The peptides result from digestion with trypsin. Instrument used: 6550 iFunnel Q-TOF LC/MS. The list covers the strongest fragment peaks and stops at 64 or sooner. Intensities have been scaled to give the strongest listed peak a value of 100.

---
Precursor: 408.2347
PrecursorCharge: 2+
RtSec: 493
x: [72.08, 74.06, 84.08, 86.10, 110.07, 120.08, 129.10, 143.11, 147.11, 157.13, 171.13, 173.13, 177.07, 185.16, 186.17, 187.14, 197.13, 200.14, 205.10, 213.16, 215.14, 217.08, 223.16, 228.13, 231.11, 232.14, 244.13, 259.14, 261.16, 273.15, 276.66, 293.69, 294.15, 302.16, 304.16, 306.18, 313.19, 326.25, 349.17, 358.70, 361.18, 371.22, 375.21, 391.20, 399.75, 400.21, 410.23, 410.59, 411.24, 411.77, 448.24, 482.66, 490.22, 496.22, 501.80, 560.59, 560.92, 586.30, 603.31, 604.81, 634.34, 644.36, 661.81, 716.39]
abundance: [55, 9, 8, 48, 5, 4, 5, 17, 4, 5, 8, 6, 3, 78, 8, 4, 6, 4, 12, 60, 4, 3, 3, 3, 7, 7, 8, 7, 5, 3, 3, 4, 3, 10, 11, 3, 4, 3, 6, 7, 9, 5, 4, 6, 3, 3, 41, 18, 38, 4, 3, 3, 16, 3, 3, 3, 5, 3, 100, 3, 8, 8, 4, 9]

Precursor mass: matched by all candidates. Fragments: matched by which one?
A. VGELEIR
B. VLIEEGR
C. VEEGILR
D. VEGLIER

Option: B; peptide: VLIEEGR.

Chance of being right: 95%
Fragment annotation: 232.14 (y2) | 361.18 (y3) | 490.22 (y4) | 603.31 (y5) | 302.16 (y5^2) | 716.39 (y6) | 358.70 (y6^2) | 213.16 (b2) | 326.25 (b3) | 185.16 (a2) | 72.08 (imm. V) | 86.10 (imm. L/I)